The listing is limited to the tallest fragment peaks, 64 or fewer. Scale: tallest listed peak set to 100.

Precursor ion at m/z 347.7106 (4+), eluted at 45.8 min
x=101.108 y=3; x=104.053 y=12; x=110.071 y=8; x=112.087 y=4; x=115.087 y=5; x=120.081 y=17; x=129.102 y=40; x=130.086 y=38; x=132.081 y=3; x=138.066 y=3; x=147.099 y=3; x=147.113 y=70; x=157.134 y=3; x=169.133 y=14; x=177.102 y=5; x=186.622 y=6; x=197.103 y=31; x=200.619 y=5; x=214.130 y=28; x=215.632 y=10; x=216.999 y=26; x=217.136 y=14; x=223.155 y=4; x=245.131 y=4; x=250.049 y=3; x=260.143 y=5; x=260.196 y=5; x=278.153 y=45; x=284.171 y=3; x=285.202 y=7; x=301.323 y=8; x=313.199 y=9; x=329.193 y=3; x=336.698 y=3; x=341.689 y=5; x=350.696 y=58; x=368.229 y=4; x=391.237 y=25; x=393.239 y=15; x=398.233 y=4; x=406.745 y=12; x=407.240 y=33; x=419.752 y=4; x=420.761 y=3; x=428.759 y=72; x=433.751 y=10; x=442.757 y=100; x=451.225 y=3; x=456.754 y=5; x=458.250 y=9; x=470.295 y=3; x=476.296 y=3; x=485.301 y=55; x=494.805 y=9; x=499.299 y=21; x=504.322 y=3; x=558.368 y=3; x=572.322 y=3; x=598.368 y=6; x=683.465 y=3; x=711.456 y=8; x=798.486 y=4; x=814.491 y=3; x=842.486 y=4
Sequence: GRVSGSRLAILMK
Match probability: 99%
Modifications: none | Chemical formula: C59H110N20O16S | Calculated mass: 1386.8129 Da | Matched intensity: 62% | From protein: Glycerol-3-phosphate dehydrogenase, mitochondrial (Gpd2, Q64521) | Residues: 694-706 | Organism: Mus musculus | Precursor neutral mass: 1386.813 Da
Identified fragments: 101.11 imm K; 104.05 imm M; 112.09 imm R-NH3; 129.10 y1-H2O; 130.09 y1-NH3; 147.11 y1; 197.10 b2-NH3; 200.62 b4(2+); 214.13 b2; 217.14 internal-LM-CO; 245.13 internal-LM; 260.14 y2-H2O; 278.15 y2; 285.20 a3; 313.20 b3; 341.69 b7-H2O(2+); 350.70 b7(2+); 391.24 y3; 398.23 b8-H2O(2+); 407.24 b8(2+); 433.75 b9-H2O(2+); 442.76 b9(2+); 494.81 y9(2+); 499.30 b10(2+); 504.32 y4

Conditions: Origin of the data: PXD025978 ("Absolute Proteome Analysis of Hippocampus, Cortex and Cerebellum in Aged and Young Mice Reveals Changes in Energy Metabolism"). Sampled organism(s): Mus musculus. Sample details: strain: C57BL/10J; extract: SDS lysate, MED FASP LysC and trypsin digest. Protease for the digest: trypsin. Instrument: Q Exactive HF (fragmentation by HCD).